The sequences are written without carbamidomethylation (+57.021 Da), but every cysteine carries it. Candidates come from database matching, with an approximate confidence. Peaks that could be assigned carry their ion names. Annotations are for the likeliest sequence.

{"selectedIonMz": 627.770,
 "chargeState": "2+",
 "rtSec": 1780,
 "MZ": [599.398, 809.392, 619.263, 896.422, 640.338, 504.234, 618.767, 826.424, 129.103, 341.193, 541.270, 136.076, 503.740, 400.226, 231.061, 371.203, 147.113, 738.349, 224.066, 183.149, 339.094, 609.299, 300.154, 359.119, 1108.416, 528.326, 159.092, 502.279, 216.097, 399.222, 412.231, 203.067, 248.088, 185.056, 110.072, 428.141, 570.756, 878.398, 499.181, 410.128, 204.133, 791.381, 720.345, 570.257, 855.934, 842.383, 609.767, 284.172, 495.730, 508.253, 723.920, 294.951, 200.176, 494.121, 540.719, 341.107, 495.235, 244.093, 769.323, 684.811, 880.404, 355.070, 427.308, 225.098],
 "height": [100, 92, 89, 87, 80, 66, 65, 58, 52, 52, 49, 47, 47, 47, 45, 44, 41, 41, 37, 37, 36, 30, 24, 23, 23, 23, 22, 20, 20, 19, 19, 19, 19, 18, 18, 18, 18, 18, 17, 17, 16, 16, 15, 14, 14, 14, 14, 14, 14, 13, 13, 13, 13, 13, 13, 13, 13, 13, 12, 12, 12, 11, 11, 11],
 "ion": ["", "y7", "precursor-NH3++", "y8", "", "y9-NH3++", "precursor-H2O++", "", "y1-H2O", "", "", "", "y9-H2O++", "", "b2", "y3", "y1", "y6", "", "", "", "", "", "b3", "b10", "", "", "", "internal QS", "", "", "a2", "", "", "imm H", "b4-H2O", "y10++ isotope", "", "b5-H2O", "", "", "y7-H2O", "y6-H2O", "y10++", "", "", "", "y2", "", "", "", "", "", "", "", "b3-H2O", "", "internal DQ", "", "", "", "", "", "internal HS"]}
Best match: DDQSAETHSHK (near certain)
Formula: C49H75N17O22 | Explained intensity: 48% | Bond coverage: 8 of 10 | Protein: Osteopontin (SPP1, P10451) | Protein positions: 231-241 | Species: Homo sapiens

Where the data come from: Species: Homo sapiens. Fragment ions were generated by HCD.